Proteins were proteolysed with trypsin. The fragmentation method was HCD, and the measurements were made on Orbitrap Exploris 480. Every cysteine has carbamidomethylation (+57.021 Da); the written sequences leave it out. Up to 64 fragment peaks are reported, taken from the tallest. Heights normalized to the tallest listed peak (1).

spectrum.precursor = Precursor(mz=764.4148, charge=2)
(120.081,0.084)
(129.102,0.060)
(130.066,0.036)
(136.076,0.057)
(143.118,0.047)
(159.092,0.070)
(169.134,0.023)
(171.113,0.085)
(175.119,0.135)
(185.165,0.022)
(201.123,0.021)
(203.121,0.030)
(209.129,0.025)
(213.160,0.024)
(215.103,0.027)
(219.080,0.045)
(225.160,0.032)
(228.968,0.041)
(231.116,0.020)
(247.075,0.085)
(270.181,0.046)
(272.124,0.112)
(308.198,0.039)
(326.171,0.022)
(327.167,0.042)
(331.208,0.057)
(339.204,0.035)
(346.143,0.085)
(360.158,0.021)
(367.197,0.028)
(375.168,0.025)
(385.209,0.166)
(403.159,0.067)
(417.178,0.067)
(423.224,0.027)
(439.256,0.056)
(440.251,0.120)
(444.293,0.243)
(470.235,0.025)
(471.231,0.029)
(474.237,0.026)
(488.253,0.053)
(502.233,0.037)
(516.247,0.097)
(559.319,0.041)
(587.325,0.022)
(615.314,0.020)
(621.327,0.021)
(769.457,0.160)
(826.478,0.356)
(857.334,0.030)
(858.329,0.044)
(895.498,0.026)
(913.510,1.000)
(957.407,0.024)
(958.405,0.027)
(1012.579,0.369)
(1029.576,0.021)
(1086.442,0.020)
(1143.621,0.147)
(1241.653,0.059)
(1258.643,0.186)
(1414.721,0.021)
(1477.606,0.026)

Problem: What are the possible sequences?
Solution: LGVDMVSGPLDIGVR
Confidence: 99%

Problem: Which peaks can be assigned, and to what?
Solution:
143.118 → a2
171.113 → b2
175.119 → y1
203.121 → MV-CO internal
215.103 → VD internal
219.080 → DM-CO internal
231.116 → MV internal
247.075 → DM internal
270.181 → b3
272.124 → GVD internal
326.171 → PLD internal
331.208 → y3
346.143 → VDM internal
367.197 → b4-H2O
375.168 → MVSG internal
385.209 → b4
439.256 → PLDI internal
444.293 → y4
488.253 → a5
516.247 → b5
559.319 → y5
587.325 → a6
615.314 → b6
769.457 → y7
826.478 → y8
895.498 → y9-H2O
913.510 → y9
1012.579 → y10
1143.621 → y11
1258.643 → y12

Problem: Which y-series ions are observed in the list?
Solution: y1, y3, y4, y5, y7, y8, y9, y10, y11 and y12.

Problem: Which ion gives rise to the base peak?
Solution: The ion observed at m/z 913.510 is y9. It represents the last 9 residues (SGPLDIGVR), charge 1+.